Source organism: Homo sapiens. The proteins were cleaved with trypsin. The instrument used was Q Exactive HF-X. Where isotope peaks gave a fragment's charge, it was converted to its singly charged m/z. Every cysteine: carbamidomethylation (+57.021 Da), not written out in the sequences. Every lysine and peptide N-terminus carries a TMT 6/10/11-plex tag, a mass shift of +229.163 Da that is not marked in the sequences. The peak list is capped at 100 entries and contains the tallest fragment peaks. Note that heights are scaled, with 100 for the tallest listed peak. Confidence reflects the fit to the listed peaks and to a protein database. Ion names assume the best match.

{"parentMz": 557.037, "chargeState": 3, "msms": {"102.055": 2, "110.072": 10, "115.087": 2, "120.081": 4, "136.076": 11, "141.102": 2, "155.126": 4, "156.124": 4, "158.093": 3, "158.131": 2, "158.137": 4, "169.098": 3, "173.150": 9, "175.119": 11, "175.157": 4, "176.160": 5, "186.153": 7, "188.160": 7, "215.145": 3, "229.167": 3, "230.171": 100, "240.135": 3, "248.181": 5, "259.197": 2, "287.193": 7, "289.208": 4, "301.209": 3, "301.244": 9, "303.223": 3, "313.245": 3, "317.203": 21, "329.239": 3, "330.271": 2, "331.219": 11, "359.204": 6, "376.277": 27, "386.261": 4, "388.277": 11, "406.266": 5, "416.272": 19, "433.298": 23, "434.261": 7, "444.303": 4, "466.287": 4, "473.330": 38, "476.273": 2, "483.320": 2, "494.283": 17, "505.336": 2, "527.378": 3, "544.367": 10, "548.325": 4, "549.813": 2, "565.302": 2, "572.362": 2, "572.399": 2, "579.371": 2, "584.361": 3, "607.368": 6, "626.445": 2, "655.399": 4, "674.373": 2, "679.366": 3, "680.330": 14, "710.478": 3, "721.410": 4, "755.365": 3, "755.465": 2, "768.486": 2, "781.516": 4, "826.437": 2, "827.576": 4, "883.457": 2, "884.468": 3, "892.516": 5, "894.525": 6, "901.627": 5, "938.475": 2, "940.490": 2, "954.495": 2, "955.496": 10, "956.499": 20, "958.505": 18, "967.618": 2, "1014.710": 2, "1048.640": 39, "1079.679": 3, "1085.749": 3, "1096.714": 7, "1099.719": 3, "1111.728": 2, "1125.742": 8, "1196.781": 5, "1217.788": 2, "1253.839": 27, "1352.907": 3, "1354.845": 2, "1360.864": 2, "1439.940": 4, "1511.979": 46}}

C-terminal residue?
Lysine (K)

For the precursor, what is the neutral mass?
The expression (m/z − 1.00728) × 3 evaluates to 1668.089 Da.

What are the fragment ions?
whole tag at 230.171, y(2) at 473.330, y(8) at 1253.839, y(1) at 376.277, b(1) at 317.203, b(2) at 416.272, a(2) at 388.277, y(3) at 544.367, b(7) at 1125.742, b(8) at 1196.781, y(4) at 901.627, b(5) at 655.399, internal-PAALKA at 781.516, a(1) at 289.208, internal-PAA at 240.135, internal-PAALK at 710.478, b(4) at 584.361, y(6) at 1085.749, y(9) at 1352.907, b(6) at 768.486, y(5) at 1014.710

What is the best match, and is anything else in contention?
SVPAALKAPK (0.99)

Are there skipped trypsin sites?
Yes: after K7 (1 in all).

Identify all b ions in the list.
b1, b2, b4, b5, b6, b7 and b8.

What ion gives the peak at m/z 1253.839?
You are looking at y(8) at m/z 1253.839, which corresponds to the last 8 residues (PAALKAPK), charge 1+.